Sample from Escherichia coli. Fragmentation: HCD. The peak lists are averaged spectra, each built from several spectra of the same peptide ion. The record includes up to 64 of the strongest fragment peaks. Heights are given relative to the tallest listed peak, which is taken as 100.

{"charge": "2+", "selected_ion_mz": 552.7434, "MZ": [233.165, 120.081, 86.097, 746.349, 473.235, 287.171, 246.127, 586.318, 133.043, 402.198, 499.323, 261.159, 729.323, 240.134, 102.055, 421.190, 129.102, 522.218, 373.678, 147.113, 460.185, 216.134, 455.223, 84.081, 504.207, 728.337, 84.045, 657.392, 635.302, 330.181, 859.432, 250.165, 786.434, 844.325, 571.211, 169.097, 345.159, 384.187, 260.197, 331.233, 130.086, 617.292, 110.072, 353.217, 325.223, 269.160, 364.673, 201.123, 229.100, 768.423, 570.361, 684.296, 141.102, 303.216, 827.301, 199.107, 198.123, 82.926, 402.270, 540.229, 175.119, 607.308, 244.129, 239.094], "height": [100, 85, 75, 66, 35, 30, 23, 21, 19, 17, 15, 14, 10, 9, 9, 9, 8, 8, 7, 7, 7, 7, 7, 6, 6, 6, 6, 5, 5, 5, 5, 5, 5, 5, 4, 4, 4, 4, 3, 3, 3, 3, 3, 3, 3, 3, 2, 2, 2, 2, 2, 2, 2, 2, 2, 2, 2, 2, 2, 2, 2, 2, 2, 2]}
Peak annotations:
| m/z | ion |
|---|---|
| 147.113 | y1 |
| 571.211 | y5 |
| 684.296 | y6 |
| 844.325 | y7 |
| 261.159 | b2 |
| 421.190 | b3 |
| 129.102 | y1-18 |
| 130.086 | y1-17 |
| 216.134 | y2-98 |
| 287.171 | y3-98 |
| 402.198 | y4-98 |
| 473.235 | y5-98 |
| 586.318 | y6-98 |
| 746.349 | y7-98 |
| 827.301 | y7-17 |
| 373.678 | y7-98^2+ |
| 859.432 | y8-98 |
| 233.165 | a2 |
| 345.159 | internal C[+57.0215]IA |
| 460.185 | internal C[+57.0215]IAD |
| 84.081 | imm. K-17 |
| 86.097 | imm. L/I |
| 120.081 | imm. F |
| 133.043 | imm. C(cam) |
Peptide candidates:
- FIC[+57.0215]IADAS[+79.9663]K - almost certain
Modifications: carbamidomethylation on C3 and phosphorylation on S8; Theoretical neutral mass: 1103.4722 Da; Bond coverage: 4 of 8; Protein match: Ribose-5-phosphate isomerase A (rpiA, P0A7Z0)